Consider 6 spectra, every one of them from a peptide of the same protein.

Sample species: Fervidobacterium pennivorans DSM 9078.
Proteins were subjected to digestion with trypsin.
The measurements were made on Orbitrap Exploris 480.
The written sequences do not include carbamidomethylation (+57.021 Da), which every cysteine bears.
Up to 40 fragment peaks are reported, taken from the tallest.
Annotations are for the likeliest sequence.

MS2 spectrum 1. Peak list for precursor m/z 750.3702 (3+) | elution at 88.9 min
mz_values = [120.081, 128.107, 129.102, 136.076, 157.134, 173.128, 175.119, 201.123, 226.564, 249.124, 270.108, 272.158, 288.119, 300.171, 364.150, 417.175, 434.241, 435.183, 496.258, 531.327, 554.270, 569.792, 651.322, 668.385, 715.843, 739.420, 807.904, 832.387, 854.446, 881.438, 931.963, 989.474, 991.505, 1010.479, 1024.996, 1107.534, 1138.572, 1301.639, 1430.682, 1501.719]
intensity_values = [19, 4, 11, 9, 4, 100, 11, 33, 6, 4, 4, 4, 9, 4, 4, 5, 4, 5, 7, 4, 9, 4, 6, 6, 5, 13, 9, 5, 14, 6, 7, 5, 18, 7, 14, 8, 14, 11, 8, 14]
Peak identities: 173.128 is a2+ | 201.123 is b2+ | 120.081 is imm(F) | 991.505 is y9+ | 854.446 is y8+ | 1501.719 is y13+ | 1024.996 is y18++ | 1138.572 is y10+ | 739.420 is y7+ | 175.119 is y1+ | 1301.639 is y11+ | 136.076 is imm(Y) | 288.119 is ADT internal | 807.904 is y14++ | 1430.682 is y12+ | 931.963 is y16++ | 496.258 is y9++ | 651.322 is y11++ | 881.438 is y15++ | 668.385 is y6+ | 989.474 is y17++ | 715.843 is y12++ | 531.327 is y5+ | 270.108 is ADT-H2O internal | 249.124 is TF internal | 569.792 is y10++ | 364.150 is DTF internal | 272.158 is b3+
Best hit: TVADTFIAEYFHDAHSLGVR - 99%

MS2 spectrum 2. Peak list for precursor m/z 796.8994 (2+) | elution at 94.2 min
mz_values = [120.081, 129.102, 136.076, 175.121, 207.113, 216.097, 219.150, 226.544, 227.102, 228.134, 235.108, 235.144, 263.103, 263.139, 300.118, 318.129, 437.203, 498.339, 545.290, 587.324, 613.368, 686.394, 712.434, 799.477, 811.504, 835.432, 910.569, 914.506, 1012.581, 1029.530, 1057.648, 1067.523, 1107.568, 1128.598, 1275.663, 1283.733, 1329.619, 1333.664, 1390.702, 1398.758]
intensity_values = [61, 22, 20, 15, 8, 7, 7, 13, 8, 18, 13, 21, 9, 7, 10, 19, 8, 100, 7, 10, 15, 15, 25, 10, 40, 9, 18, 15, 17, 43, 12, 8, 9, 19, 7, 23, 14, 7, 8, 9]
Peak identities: 120.081 is imm(F) | 1029.530 is y9+ | 318.129 is b3+ | 1128.598 is y10+ | 914.506 is y8+ | 175.121 is y1+ | 686.394 is y6+ | 799.477 is y7+ | 587.324 is y5+ | 300.118 is b3-H2O+ | 1390.702 is y12+ | 1275.663 is y11+
Best hit: TTDFVDDIVNAVQR - 99%

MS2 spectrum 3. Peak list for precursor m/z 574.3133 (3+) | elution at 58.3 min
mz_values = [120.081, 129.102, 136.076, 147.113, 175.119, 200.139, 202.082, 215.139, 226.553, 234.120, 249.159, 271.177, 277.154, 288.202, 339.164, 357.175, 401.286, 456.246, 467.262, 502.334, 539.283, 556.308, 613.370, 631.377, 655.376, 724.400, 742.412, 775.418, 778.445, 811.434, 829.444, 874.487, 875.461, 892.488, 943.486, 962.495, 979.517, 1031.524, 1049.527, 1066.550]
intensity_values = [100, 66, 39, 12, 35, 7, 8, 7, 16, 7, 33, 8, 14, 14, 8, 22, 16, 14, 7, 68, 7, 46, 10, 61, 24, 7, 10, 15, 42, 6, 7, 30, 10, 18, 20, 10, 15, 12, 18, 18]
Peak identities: 120.081 is imm(F) | 502.334 is y4+ | 631.377 is y5+ | 556.308 is b6+ | 778.445 is y6+ | 175.119 is y1+ | 655.376 is b7+ | 357.175 is APTS internal | 943.486 is b10+ | 892.488 is y7+ | 1066.550 is y9+ | 1049.527 is y9-NH3+ | 401.286 is y3+ | 979.517 is y8+ | 456.246 is PTSAV internal | 288.202 is y2+ | 875.461 is y7-NH3+ | 742.412 is b8+ | 613.370 is y5-H2O+ | 962.495 is y8-NH3+ | 202.082 is SN internal | 271.177 is y2-NH3+ | 200.139 is b2+ | 829.444 is b9+ | 215.139 is TL internal | 467.262 is b5-H2O+ | 724.400 is b8-H2O+ | 539.283 is b6-NH3+ | 811.434 is b9-H2O+
Best hit: KAPTSAVSSNFETLIR - 99%

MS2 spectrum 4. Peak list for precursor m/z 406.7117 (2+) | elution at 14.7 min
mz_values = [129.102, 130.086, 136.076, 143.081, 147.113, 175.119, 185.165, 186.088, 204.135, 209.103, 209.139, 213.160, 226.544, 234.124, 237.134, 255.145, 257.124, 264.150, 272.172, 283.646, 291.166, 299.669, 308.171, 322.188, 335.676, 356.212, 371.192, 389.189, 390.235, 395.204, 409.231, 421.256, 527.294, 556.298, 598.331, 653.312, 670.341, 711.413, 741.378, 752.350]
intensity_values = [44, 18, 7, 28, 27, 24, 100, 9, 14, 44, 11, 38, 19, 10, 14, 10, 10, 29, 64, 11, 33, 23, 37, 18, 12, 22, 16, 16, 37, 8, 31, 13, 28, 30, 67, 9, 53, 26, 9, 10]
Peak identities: 272.172 is y2+ | 670.341 is y5+ | 409.231 is y3+ | 556.298 is y4+ | 143.081 is b2+ | 175.119 is y1+ | 371.192 is y6++ | 335.676 is y5++ | 255.145 is y2-NH3+ | 257.124 is b3+ | 653.312 is y5-NH3+ | 741.378 is y6+
Best hit: AANFHPR - 99%
Apparently also in the isolation window: VLAHVSGK, charge 2, m/z 405.75; its peaks: 147.113 is y1+ | 204.135 is y2+ | 213.160 is b2+ | 291.166 is y3+ | 390.235 is y4+ | 421.256 is b4+ | 527.294 is y5+ | 598.331 is y6+ | 711.413 is y7+

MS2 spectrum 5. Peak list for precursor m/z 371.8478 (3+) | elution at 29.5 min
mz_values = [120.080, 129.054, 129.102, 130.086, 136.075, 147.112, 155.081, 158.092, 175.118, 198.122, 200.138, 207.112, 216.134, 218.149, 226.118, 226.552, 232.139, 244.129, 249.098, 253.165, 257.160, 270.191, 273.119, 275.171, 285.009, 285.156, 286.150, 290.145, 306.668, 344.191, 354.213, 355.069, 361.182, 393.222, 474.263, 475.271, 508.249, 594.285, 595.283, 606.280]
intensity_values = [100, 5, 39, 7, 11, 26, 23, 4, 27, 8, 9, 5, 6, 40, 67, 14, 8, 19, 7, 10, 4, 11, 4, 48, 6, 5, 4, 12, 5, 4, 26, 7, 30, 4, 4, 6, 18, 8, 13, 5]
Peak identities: 120.080 is imm(F) | 361.182 is y3+ | 175.118 is y1+ | 508.249 is y4+ | 290.145 is y2+ | 198.122 is b2-H2O+ | 216.134 is b2+ | 606.280 is b5+ | 158.092 is y1-NH3+ | 344.191 is b3+ | 273.119 is y2-NH3+
Best hit: SKQFDFADR - 99%

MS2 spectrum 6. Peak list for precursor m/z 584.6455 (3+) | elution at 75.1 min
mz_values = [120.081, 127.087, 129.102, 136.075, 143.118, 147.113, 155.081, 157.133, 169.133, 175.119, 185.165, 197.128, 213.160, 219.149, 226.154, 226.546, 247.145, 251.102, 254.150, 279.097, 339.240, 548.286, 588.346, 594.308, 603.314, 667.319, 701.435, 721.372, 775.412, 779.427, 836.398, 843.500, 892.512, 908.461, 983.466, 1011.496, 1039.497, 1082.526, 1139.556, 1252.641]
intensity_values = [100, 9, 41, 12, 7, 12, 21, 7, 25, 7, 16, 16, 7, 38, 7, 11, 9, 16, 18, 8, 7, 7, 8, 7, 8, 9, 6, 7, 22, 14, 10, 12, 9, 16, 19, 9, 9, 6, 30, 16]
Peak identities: 120.081 is imm(F) | 129.102 is y1-H2O+ | 219.149 is a2+ | 1139.556 is y10+ | 169.133 is PV-CO internal | 155.081 is GP internal | 983.466 is y8+ | 254.150 is GPV internal | 185.165 is VL-CO internal | 197.128 is PV internal | 1252.641 is y11+ | 147.113 is y1+ | 836.398 is y7+ | 247.145 is b2+ | 127.087 is GP-CO internal | 721.372 is y6+ | 213.160 is VL internal | 1082.526 is y9+
Best hit: VFGPVLGVFDTESEKK - 99%

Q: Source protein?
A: Cysteine--tRNA ligase (cysS, H9UAR3).

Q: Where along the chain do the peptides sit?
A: TVADTFIAEYFHDAHSLGVR (89-108), AANFHPR (109-115), TTDFVDDIVNAVQR (116-129), VFGPVLGVFDTESEKK (397-412), KAPTSAVSSNFETLIR (412-427), SKQFDFADR (439-447).

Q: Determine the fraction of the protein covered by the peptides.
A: A total of 81 of 476 residues (17%).